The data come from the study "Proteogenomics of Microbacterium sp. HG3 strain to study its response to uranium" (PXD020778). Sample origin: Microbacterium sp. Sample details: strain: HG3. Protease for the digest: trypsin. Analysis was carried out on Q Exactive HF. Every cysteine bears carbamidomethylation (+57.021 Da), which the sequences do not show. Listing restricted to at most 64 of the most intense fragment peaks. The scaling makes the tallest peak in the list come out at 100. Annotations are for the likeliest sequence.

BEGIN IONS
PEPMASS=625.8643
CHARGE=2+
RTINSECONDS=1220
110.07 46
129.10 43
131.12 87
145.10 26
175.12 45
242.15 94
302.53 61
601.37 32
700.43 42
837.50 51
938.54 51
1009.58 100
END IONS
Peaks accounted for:
* 110.07 = immonium H
* 175.12 = y1
* 242.15 = b2
* 601.37 = y5
* 700.43 = y6
* 837.50 = y7
* 938.54 = y8
* 1009.58 = y9
Assignment: LQATHVEVVVR
Posterior probability: 0.99
Competing matches: none
PTMs: none
Monoisotopic mass: 1249.7143 Da
Error: -0.2 ppm
Bond coverage: 6 of 10
Stretches of unproven order: L1-Q2, E7-V10